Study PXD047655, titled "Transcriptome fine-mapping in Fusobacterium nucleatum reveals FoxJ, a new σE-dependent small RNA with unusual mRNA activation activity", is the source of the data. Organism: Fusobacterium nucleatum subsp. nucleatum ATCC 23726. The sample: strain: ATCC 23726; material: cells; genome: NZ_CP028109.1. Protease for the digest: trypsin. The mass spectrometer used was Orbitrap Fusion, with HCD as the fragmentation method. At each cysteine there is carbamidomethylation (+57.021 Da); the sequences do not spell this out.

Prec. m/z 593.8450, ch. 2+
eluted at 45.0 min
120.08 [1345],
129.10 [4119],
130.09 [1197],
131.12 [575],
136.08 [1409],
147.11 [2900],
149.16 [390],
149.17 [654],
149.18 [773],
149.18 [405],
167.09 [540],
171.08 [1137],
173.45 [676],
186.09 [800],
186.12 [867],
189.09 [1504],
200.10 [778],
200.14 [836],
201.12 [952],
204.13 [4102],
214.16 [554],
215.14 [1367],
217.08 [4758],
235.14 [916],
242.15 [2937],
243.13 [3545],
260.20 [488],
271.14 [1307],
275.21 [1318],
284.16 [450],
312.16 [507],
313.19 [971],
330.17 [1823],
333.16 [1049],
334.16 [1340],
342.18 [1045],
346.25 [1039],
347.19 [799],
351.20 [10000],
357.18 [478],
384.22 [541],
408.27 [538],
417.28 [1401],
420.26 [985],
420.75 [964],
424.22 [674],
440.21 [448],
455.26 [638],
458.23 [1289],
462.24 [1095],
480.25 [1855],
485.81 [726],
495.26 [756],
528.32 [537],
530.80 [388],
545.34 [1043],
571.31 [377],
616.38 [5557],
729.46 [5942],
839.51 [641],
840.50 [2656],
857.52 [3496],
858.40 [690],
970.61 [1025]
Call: TDIQIAQAAKK - 0.99
Mods: none | Formula: C51H91N15O17 | Matched intensity: 56% | Protein: Formate--tetrahydrofolate ligase (fhs, Q8RHF4) | Species: Fusobacterium nucleatum
Peak identities: 129.10 y1-H2O; 130.09 y1-NH3; 147.11 y1; 189.09 a2; 200.10 int AQ; 200.14 int AK; 214.16 int IQ-CO; 217.08 b2; 242.15 int IQ; 271.14 int AQA; 275.21 y2; 312.16 b3-H2O; 313.19 int QIA; 330.17 b3; 342.18 int AQAA; 346.25 y3; 357.18 int DIQ; 384.22 int IAQA; 417.28 y4; 420.75 y8-NH3++; 440.21 b4-H2O; 458.23 b4; 485.81 y9++; 528.32 y5-NH3; 545.34 y5; 571.31 b5; 616.38 y6; 729.46 y7; 840.50 y8-NH3; 857.52 y8; 970.61 y9